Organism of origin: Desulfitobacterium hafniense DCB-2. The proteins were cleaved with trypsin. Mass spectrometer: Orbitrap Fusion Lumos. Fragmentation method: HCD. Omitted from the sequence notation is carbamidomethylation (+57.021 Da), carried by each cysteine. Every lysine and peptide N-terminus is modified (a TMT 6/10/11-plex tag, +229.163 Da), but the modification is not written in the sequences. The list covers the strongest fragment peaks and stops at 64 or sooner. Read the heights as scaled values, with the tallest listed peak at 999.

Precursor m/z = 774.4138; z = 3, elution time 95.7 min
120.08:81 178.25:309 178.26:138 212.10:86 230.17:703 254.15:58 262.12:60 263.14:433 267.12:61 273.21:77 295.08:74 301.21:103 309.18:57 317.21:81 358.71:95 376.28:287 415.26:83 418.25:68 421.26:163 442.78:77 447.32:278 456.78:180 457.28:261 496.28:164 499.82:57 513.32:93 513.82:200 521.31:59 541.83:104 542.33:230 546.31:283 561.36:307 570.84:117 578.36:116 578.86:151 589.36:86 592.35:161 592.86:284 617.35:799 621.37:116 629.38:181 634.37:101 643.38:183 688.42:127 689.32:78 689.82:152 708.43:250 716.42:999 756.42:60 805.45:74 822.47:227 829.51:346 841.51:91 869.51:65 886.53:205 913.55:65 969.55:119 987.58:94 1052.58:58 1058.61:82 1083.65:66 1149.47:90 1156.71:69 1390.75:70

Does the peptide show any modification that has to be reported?
Reportable modification: yes; oxidation on M10 and oxidation on M11.

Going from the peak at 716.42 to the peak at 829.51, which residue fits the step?
The gap is 113.09, which matches leucine or isoleucine (L/I), residue mass 113.08.

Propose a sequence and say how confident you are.
STQAVIGTAM(+15.99)M(+15.99)FNFNAK (99%)

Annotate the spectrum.
716.42 b5; 617.35 b4; 230.17 tag ion; 829.51 b6; 561.36 y3; 376.28 y1; 546.31 b3; 447.32 y2; 708.43 y4; 822.47 y5; 886.53 b7; 688.42 a5; 969.55 y6; 987.58 b8; 589.36 a4; 1058.61 b9; 120.08 F immonium; 317.21 b1; 295.08 internal M(+15.99)M(+15.99); 805.45 y5-NH3; 418.25 b2; 869.51 b7-NH3; 262.12 internal FN; 1052.58 y7-CH4SO

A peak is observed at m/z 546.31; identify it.
The signal at m/z 546.31 is annotated b3: the first 3 residues (STQ), charge 1+.

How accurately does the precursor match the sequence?
Theory gives m/z 774.4060; the error is then +10.1 ppm.

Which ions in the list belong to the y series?
y1, y2, y3, y4, y5 and y6.

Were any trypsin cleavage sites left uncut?
Missed cleavages: none.